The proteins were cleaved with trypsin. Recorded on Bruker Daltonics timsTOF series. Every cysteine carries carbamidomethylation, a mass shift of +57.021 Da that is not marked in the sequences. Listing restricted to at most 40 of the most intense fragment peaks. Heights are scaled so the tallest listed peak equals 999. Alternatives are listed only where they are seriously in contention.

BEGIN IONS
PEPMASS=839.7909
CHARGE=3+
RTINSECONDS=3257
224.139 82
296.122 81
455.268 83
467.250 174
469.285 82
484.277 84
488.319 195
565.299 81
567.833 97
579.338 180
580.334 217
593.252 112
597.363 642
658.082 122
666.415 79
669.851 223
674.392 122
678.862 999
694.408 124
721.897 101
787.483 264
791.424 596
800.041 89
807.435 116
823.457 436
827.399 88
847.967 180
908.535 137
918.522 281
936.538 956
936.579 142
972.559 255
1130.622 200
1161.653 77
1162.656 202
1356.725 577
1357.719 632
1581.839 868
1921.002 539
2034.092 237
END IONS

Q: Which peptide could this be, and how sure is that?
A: QLIELPELPQPESAGQLWLTVR
P(correct): 99%

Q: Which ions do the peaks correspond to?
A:
224.14,b2-H2O
467.25,b4-NH3
484.28,b4
488.32,y4
565.30,internal-PELPQ
580.33,b5-NH3
597.36,b5
666.42,a6
669.85,y12-H2O++
674.39,y5
678.86,y12++
694.41,b6
787.48,y6
791.42,y14++
823.46,b7
847.97,y15++
918.52,b8-H2O
936.54,b8
972.56,y8
1130.62,y10
1161.65,b10
1356.73,y12
1357.72,y12 isotope
1581.84,y14
1921.00,y17
2034.09,y18

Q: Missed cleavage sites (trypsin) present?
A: None were missed.